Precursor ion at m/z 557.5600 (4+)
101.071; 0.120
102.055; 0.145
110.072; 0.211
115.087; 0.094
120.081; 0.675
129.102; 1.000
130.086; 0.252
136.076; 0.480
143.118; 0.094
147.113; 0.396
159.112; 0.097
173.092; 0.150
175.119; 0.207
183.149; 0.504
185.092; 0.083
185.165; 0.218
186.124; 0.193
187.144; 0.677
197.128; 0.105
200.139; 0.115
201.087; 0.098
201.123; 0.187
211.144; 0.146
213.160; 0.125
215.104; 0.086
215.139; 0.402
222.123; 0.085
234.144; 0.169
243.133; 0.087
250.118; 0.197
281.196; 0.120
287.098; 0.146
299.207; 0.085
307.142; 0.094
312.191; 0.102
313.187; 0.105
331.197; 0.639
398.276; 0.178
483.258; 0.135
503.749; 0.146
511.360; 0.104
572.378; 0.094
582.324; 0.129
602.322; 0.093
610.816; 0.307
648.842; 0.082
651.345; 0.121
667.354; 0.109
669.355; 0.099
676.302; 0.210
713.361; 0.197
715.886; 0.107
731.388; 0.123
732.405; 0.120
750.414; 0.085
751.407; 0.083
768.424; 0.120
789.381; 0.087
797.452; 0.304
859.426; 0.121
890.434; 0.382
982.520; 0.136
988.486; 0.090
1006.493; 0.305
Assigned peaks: imm Q = 101.071; imm E = 102.055; imm F = 120.081; y1-H2O = 129.102; y1-NH3 = 130.086; y1 = 147.113; b2 = 186.124; y4-NH3++ = 215.104; y2 = 234.144; b3-H2O = 281.196; int N(deam)GN = 287.098; b3 = 299.207; int PIT = 312.191; y3-H2O = 313.187; y3 = 331.197; b4 = 398.276; y8++ = 503.749; b5 = 511.360; y5 = 602.322; y10++ = 610.816; y11++ = 667.354; y6-H2O = 713.361; y12++ = 715.886; b8 = 797.452; y7 = 859.426; y8-H2O = 988.486; y8 = 1006.493
Assignment: GKLVIN(deam)GNPITIFQERDPSK - favoured or GKLVINGN(deam)PITIFQERDPSK - outside chance
Source protein: Glyceraldehyde-3-phosphate dehydrogenase (GAPDH, P04406)
Location: 65-84
Precursor neutral mass: 2226.211 Da

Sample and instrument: The origin of the sample is Homo sapiens. Conditions of this sample: material: peripheral blood mononuclear cells; treatment: untreated control; extract: cytoplasmic proteins; method: LC-MS/MS, Q Exactive. Acquired with HCD fragmentation.